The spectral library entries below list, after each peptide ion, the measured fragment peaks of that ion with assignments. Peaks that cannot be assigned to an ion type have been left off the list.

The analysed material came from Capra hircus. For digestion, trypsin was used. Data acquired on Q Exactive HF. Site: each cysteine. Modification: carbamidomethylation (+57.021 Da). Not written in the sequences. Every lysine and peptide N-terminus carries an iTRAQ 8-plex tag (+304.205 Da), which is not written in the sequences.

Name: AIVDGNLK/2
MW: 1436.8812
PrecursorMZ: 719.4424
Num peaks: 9
285.156 15 int GNL
305.210 21 whole tag
376.247 100 b1
451.315 34 y1
489.331 40 b2
588.398 15 b3
703.427 19 b4
735.463 15 y4
874.489 18 b6
Match probability: 99%

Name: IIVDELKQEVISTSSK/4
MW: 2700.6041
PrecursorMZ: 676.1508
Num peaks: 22
101.071 13 immonium Q
102.055 32 immonium E
258.108 27 int QE
305.209 74 whole tag
418.293 100 b1
451.316 49 y1
531.378 74 b2
538.346 42 y2
561.361 15 int KQ
625.381 43 y3
630.452 27 b3
690.405 16 int KQE
710.452 42 b7^2
726.428 20 y4
745.474 41 b4
774.482 26 b8^2
790.455 13 int DELK
813.462 34 y5
839.003 48 b9^2
874.516 64 b5
888.542 12 b10^2
926.545 11 y6
Match probability: 90%